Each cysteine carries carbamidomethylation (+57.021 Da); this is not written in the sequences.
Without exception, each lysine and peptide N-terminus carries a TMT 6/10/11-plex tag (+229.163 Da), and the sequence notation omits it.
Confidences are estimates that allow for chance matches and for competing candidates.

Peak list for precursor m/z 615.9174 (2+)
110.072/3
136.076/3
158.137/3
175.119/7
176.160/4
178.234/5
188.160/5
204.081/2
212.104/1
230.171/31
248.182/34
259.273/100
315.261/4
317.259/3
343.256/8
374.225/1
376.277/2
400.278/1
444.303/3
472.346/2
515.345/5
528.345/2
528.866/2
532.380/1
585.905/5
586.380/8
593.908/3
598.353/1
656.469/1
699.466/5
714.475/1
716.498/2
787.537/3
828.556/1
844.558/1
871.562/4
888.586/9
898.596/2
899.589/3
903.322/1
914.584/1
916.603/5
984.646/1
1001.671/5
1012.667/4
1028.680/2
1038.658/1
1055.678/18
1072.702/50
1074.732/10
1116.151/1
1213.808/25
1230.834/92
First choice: LTAAIKR - 0.90
Modifications: only the fixed ones; Theoretical neutral mass: 1229.8225 Da; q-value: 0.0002; Protein match: Small ribosomal subunit protein bS18 (rpsR, P21475); Location: 60-66; Species: Bacillus subtilis; Observed mass: 1229.820 Da
Fragment ions: 175.119 y1; 532.380 y2; 716.498 y4; 787.537 y5; 888.586 y6; 343.256 b1; 444.303 b2; 515.345 b3; 586.380 b4; 699.466 b5; 528.866 b6(2+); 871.562 y6-NH3; 315.261 a1; 1230.834 parent; 230.171 intact tag

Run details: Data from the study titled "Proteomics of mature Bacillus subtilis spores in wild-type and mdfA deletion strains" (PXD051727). The sample analysed here came from Bacillus subtilis PY79. Sample details: strain: PY79; material: mature spores; extract: high pH reversed-phase peptide fraction; fraction: 8. The protease used was trypsin. The data come from Orbitrap Fusion.